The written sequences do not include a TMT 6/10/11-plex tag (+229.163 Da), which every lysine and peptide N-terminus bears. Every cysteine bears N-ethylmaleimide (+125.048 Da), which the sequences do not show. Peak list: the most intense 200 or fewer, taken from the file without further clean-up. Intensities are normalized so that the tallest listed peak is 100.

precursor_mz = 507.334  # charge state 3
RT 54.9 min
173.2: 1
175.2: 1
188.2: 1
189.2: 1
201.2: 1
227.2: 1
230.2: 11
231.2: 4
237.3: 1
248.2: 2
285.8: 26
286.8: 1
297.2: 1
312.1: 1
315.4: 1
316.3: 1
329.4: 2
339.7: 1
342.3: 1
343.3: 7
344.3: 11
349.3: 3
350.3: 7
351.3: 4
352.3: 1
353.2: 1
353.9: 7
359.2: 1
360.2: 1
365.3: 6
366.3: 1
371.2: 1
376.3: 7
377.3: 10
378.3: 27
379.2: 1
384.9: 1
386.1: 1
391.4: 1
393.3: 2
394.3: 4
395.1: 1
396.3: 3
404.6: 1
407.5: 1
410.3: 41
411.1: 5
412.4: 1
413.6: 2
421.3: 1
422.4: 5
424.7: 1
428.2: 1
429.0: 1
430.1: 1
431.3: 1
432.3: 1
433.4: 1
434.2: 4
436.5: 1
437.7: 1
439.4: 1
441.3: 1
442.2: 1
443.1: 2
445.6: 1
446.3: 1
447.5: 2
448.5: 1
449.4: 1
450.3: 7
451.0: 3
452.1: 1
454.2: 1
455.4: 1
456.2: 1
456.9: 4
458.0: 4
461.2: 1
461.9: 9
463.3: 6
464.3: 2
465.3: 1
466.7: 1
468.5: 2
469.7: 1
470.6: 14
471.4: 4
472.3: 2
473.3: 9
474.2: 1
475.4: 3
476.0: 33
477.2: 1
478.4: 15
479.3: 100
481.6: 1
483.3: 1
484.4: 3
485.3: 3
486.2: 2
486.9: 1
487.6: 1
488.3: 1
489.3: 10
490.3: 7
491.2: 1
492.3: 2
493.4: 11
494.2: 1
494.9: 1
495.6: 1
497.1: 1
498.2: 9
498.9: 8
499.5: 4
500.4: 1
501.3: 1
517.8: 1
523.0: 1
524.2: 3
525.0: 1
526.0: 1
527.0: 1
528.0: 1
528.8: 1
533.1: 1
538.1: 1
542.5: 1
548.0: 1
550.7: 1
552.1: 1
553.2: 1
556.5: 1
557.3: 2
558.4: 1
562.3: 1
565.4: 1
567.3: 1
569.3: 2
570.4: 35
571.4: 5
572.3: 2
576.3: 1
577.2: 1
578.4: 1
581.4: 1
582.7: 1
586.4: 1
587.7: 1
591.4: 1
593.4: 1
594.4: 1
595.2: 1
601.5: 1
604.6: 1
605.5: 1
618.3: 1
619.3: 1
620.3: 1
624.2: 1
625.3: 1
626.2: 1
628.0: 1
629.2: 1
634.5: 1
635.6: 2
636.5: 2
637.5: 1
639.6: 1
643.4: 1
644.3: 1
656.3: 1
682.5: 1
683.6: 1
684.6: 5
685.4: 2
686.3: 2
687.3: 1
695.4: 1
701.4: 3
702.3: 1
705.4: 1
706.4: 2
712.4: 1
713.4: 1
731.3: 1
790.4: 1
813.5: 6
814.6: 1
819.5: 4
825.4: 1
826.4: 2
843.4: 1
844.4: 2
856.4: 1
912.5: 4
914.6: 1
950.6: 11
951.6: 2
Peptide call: LHLLLMPPK
Assignment confidence: very strong, 99%
Formula: C67[13C]8H128N14[15N]2O14S | Intensity explained: 28% | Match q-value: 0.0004
Fragment assignments:
285.8 → y3++
343.3 → b1
353.9 → b4++
376.3 → y1
410.3 → b5++
473.3 → y2
474.2 → y2 M+1
476.0 → b6++
570.4 → y3
571.4 → y3 M+1
701.4 → y4
702.3 → y4 M+1
706.4 → b4
819.5 → b5
950.6 → b6
951.6 → b6 M+1

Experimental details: The biological material was derived from Mus musculus. The proteins were cleaved with trypsin. Tandem mass spectra were obtained on LTQ Orbitrap Velos by means of CID fragmentation. The fragment scans are low resolution (about ±0.5 m/z).